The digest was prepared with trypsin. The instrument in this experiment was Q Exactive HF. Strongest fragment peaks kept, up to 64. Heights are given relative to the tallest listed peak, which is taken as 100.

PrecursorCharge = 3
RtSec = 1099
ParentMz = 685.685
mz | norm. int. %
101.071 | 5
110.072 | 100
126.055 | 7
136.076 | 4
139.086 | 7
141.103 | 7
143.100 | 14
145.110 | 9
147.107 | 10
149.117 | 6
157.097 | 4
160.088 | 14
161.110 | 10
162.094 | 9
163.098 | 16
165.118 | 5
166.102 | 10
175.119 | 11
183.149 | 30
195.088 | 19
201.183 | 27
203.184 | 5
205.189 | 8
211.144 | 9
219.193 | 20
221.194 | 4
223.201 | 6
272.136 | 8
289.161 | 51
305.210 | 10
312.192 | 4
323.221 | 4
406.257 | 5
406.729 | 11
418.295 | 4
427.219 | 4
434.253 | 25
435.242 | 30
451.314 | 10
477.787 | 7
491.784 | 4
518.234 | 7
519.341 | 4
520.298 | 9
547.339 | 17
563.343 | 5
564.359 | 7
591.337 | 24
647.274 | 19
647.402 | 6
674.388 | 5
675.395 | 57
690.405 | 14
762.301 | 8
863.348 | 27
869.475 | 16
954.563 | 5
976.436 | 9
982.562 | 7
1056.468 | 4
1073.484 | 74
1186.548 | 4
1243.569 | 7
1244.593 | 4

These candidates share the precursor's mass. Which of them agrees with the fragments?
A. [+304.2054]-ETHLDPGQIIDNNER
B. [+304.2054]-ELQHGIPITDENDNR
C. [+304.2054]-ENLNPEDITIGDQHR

B
Number of matched b and y ions: 3 for A, 16 for B and 2 for C.

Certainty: firm, 99%
Fragment annotation: 101.071 (immonium Q) | 110.072 (immonium H) | 175.119 (y1+) | 183.149 (internal IP-CO) | 195.088 (internal HG) | 211.144 (internal IP) | 272.136 (y2-NH3+) | 289.161 (y2+) | 305.210 (cleaved tag) | 312.192 (internal PIT) | 406.257 (a1+) | 406.729 (b4++) | 427.219 (internal PITD) | 434.253 (b1+) | 435.242 (b5++) | 491.784 (b6++) | 518.234 (y4+) | 519.341 (a2+) | 547.339 (b2+) | 647.274 (y5+) | 647.402 (a3+) | 675.395 (b3+) | 762.301 (y6+) | 863.348 (y7+) | 869.475 (b5+) | 954.563 (a6+) | 976.436 (y8+) | 982.562 (b6+) | 1056.468 (y9-NH3+) | 1073.484 (y9+)